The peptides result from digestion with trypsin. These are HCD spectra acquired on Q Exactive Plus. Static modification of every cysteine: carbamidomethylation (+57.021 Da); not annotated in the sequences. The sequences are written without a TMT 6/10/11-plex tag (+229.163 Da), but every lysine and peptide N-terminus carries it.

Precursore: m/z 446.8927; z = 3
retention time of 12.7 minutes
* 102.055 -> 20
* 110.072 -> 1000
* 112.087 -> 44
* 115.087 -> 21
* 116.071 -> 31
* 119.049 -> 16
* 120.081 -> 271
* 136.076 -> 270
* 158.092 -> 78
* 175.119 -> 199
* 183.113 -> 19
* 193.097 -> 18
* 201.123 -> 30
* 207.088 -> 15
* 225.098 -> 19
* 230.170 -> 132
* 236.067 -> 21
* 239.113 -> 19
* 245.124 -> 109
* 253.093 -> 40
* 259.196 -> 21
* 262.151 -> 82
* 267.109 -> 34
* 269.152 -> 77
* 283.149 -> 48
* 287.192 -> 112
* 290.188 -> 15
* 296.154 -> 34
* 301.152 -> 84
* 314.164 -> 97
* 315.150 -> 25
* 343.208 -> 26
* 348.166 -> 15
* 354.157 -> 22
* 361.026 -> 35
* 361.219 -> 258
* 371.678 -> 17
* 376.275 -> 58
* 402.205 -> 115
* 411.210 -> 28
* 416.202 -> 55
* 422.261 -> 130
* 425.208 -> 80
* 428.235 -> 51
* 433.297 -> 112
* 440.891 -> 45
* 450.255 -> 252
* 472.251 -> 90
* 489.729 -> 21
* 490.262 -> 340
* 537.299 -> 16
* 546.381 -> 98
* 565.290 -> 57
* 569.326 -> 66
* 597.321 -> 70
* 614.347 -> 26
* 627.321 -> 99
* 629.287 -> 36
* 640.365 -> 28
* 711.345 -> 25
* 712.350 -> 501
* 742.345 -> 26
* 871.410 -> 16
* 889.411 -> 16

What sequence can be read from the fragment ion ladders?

Neutral mass 1337.656 Da (precursor m/z 446.8927, 3+).

y ions read from the C-terminal end; the starting point is water plus a proton (19.018):
y1 175.119: +156.101 = R
y2 262.151: +87.032 = S
y3 361.219: +99.068 = V
y4 490.262: +129.043 = E
y5 627.321: +137.059 = H
y6 742.345: +115.024 = D
y7 889.411: +147.066 = F
Between the last y ion and the whole peptide (MH+): 449.25 = possibly G + Y, after taking off the terminal +229.16 (order not shown)

b series | from N-terminus | start H+ (1.007):
b1 287.192: +286.185 = G with the terminal +229.16
b2 450.255: +163.063 = Y
b3 597.321: +147.066 = F
b4 712.350: +115.029 = D

Spectrum assigned to GYFDHEVSR (calc. 1337.657 Da).

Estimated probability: 0.99
Peak labels: y1+ +R (175.119); y2+ +S (262.151); y3+ +V (361.219); y4+ +E (490.262); y5+ +H (627.321); y5++ (314.164); y6+ +D (742.345); y6++ (371.678); y7+ +F (889.411); b1+ +G (287.192); b2+ +Y (450.255); b3+ +F (597.321); b4+ +D (712.350); b5++ +H (425.208); b6++ +E (489.729); y1-NH3+ (158.092); y2-NH3+ (245.124); y3-H2O+ (343.208); y4-H2O+ (472.251); y7-H2O+ (871.410); b5-H2O++ (416.202); a1+ (259.196); a2+ (422.261); a3+ (569.326); parent-H2O+++ (440.891); DH-CO internal (225.098); HE-CO internal (239.113); DH internal (253.093); HE internal (267.109); immonium E (102.055); immonium H (110.072); immonium R-NH3 (112.087); immonium F (120.081); immonium Y (136.076); tag ion (230.170)